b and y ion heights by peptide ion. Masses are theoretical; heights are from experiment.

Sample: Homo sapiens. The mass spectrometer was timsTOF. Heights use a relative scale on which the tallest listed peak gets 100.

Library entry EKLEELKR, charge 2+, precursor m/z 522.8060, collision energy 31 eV
-----
m/z: 175.119; h: 3; ion: y1
m/z: 258.145; h: 1; ion: b2
m/z: 303.214; h: 4; ion: y2
m/z: 371.229; h: 10; ion: b3
m/z: 416.298; h: 15; ion: y3
m/z: 500.271; h: 3; ion: b4
m/z: 545.341; h: 29; ion: y4
m/z: 629.314; h: 2; ion: b5
m/z: 674.383; h: 65; ion: y5
m/z: 742.398; h: 1; ion: b6
m/z: 787.467; h: 100; ion: y6
m/z: 870.493; h: 2; ion: b7
m/z: 915.562; h: 5; ion: y7
-----

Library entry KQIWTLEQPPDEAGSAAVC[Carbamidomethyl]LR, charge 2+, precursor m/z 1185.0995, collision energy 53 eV
-----
m/z: 370.245; h: 83; ion: b3
m/z: 448.234; h: 60; ion: y3
m/z: 547.302; h: 37; ion: y4
m/z: 556.324; h: 49; ion: b4
m/z: 657.372; h: 76; ion: b5
m/z: 770.456; h: 59; ion: b6
m/z: 899.499; h: 29; ion: b7
m/z: 1027.557; h: 100; ion: b8
m/z: 1033.510; h: 27; ion: y10
m/z: 1124.610; h: 90; ion: b9
m/z: 1148.536; h: 44; ion: y11
m/z: 1245.589; h: 34; ion: y12
m/z: 1342.642; h: 34; ion: y13
m/z: 1470.701; h: 58; ion: y14
-----

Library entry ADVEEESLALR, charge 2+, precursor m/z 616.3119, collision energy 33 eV
-----
m/z: 359.240; h: 71; ion: y3
m/z: 472.324; h: 50; ion: y4
m/z: 544.225; h: 41; ion: b5
m/z: 559.356; h: 70; ion: y5
m/z: 688.399; h: 74; ion: y6
m/z: 817.441; h: 100; ion: y7
m/z: 944.421; h: 26; ion: b9
m/z: 946.484; h: 51; ion: y8
m/z: 1045.552; h: 72; ion: y9
-----

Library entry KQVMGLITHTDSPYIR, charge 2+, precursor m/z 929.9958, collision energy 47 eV
-----
m/z: 356.229; h: 100; ion: b3
m/z: 451.266; h: 35; ion: y3
m/z: 487.270; h: 60; ion: b4
m/z: 548.319; h: 62; ion: y4
m/z: 635.351; h: 84; ion: y5
m/z: 657.375; h: 23; ion: b6
m/z: 750.378; h: 59; ion: y6
m/z: 770.459; h: 53; ion: b7
m/z: 851.426; h: 41; ion: y7
m/z: 871.507; h: 44; ion: b8
m/z: 988.485; h: 80; ion: y8
m/z: 1008.566; h: 27; ion: b9
m/z: 1202.616; h: 53; ion: y10
m/z: 1503.762; h: 20; ion: y13
m/z: 1602.831; h: 9; ion: y14
-----

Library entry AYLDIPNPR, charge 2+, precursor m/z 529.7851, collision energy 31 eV
-----
m/z: 386.215; h: 44; ion: y3
m/z: 463.219; h: 56; ion: b4
m/z: 483.267; h: 41; ion: y4
m/z: 596.352; h: 99; ion: y5
m/z: 711.378; h: 100; ion: y6
m/z: 824.462; h: 76; ion: y7
m/z: 987.526; h: 57; ion: y8
-----

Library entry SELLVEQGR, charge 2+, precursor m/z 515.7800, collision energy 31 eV
-----
m/z: 217.082; h: 12; ion: b2
m/z: 232.140; h: 9; ion: y2
m/z: 330.166; h: 12; ion: b3
m/z: 360.199; h: 27; ion: y3
m/z: 443.250; h: 22; ion: b4
m/z: 489.242; h: 74; ion: y4
m/z: 588.310; h: 79; ion: y5
m/z: 671.361; h: 13; ion: b6
m/z: 701.394; h: 100; ion: y6
m/z: 814.478; h: 43; ion: y7
m/z: 943.521; h: 9; ion: y8
-----

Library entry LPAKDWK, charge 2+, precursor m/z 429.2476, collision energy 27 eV
-----
m/z: 333.192; h: 35; ion: y2
m/z: 448.219; h: 38; ion: y3
m/z: 525.303; h: 48; ion: b5
m/z: 576.314; h: 60; ion: y4
m/z: 647.351; h: 80; ion: y5
m/z: 744.404; h: 100; ion: y6
-----

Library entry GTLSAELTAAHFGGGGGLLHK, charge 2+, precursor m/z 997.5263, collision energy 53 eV
-----
m/z: 284.172; h: 70; ion: y2
m/z: 559.272; h: 32; ion: b6
m/z: 624.383; h: 81; ion: y6
m/z: 681.404; h: 18; ion: y7
m/z: 795.447; h: 100; ion: y9
m/z: 942.516; h: 88; ion: y10
m/z: 1079.574; h: 51; ion: y11
m/z: 1150.612; h: 68; ion: y12
m/z: 1256.627; h: 69; ion: b13
-----

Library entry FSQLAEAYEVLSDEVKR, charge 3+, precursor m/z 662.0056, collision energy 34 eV
-----
m/z: 367.196; h: 47; ion: y6++
m/z: 476.250; h: 6; ion: b4
m/z: 537.793; h: 38; ion: y9++
m/z: 646.352; h: 29; ion: y5
m/z: 654.843; h: 59; ion: y11++
m/z: 719.365; h: 46; ion: y12++
m/z: 733.384; h: 39; ion: y6
m/z: 747.367; h: 29; ion: b7
m/z: 754.883; h: 58; ion: y13++
m/z: 811.425; h: 71; ion: y14++
m/z: 846.468; h: 57; ion: y7
m/z: 875.455; h: 100; ion: y15++
m/z: 945.536; h: 12; ion: y8
m/z: 1039.473; h: 24; ion: b9
m/z: 1074.579; h: 35; ion: y9
m/z: 1237.642; h: 28; ion: y10
m/z: 1308.679; h: 37; ion: y11
-----